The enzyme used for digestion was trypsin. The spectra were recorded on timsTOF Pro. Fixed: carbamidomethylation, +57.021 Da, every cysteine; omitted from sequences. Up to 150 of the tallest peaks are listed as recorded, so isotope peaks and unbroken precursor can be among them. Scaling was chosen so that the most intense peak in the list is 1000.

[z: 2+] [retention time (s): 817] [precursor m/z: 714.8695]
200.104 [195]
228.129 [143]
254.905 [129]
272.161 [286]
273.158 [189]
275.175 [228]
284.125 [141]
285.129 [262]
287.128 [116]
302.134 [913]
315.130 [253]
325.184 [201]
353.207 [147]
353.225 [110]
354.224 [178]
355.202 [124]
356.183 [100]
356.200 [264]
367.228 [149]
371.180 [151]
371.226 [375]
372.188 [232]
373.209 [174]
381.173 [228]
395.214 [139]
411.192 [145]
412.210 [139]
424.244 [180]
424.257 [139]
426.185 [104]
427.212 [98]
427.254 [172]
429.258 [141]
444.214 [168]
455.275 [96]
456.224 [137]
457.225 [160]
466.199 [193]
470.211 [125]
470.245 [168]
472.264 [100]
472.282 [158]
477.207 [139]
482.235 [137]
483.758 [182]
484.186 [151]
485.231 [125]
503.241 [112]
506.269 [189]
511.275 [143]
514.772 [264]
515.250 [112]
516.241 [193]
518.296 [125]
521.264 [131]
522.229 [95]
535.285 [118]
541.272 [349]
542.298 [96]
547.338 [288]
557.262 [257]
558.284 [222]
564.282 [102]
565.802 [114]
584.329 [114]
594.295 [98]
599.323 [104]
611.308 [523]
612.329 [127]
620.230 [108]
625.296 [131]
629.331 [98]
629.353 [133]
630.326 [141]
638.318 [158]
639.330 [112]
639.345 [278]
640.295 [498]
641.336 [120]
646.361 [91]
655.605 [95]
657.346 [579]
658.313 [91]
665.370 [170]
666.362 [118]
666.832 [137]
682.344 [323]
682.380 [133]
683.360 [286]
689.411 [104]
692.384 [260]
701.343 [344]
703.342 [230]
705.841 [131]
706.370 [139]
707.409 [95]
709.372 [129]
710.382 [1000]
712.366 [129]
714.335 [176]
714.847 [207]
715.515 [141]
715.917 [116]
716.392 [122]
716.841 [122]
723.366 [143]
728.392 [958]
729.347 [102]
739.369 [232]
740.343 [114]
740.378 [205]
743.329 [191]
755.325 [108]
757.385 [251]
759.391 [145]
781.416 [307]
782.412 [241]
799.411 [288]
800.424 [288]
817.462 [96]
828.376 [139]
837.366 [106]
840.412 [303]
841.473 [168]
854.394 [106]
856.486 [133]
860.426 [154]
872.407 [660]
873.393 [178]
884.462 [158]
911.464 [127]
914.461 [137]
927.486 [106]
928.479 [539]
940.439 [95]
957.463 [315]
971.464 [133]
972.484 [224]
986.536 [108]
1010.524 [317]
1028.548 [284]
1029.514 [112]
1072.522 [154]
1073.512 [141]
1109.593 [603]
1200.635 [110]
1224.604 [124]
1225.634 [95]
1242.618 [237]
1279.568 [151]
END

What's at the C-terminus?
It is alanine (A).

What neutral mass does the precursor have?
Mass (neutral) 1427.724 Da, computed as (m/z − 1.00728) × 2.

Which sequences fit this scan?
AVTVTGQAAQTVDPA
Confidence: 0.99

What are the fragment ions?
302.134 -> y3; 701.343 -> y7; 957.463 -> y10; 272.161 -> b3; 371.226 -> b4; 472.282 -> b5; 657.346 -> b7; 728.392 -> b8; 927.486 -> b10; 1028.548 -> b11; 1242.618 -> b13; 284.125 -> y3-H2O; 940.439 -> y10-NH3; 353.225 -> b4-H2O; 639.345 -> b7-H2O; 710.382 -> b8-H2O; 781.416 -> b9-H2O; 1010.524 -> b11-H2O; 1109.593 -> b12-H2O; 1224.604 -> b13-H2O; 706.370 -> precursor-NH3++; 372.188 -> internal AAQT; 782.412 -> b9-H2O iso1

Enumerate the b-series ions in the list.
b3, b4, b5, b7, b8, b10, b11 and b13.

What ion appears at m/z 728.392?
m/z 728.392 corresponds to b8, i.e. the first 8 residues (AVTVTGQA), charge 1+.